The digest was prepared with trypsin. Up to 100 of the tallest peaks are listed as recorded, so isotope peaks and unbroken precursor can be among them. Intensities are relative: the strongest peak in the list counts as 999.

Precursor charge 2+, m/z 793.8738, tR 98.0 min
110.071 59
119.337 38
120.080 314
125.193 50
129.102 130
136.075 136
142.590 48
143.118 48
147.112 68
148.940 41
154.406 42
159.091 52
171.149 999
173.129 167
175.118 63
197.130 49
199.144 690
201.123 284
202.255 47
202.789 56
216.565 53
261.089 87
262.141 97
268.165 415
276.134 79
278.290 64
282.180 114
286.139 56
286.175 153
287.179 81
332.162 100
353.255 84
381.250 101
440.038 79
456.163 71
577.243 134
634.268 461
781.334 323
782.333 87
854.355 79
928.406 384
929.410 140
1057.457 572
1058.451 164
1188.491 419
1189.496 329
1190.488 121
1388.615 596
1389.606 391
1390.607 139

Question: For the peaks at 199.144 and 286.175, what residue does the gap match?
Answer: The difference is 87.031, which corresponds to serine (S), residue mass 87.032.

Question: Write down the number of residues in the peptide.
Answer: 14 residues.

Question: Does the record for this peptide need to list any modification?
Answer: None to report.

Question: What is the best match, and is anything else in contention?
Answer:
* VVSLMEFFGGEEDK | 0.99

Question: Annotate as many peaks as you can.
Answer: 147.112 [y1], 262.141 [y2], 577.243 [y5], 634.268 [y6], 781.334 [y7], 928.406 [y8], 1057.457 [y9], 1188.491 [y10], 1388.615 [y12], 199.144 [b2], 286.175 [b3], 129.102 [y1-H2O], 268.165 [b3-H2O], 381.250 [b4-H2O], 171.149 [a2], 173.129 [internal SL-CO], 201.123 [internal SL], 261.089 [internal ME], 332.162 [internal SLM], 120.080 [immonium F], 782.333 [y7 13C], 929.410 [y8 13C], 1058.451 [y9 13C], 1189.496 [y10 13C], 1190.488 [y10 13C2], 1389.606 [y12 13C], 1390.607 [y12 13C2]

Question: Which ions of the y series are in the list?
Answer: y1, y2, y5, y6, y7, y8, y9, y10 and y12.

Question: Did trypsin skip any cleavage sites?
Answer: None present.

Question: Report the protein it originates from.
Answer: Cag pathogenicity island protein Cagb (cagb, D3XNT2, Helicobacter pylori), residues 422 to 435; it is shared, with other genes numbering 32.

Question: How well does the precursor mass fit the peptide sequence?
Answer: The calculated value is m/z 793.8740, and the resulting error is -0.2 ppm.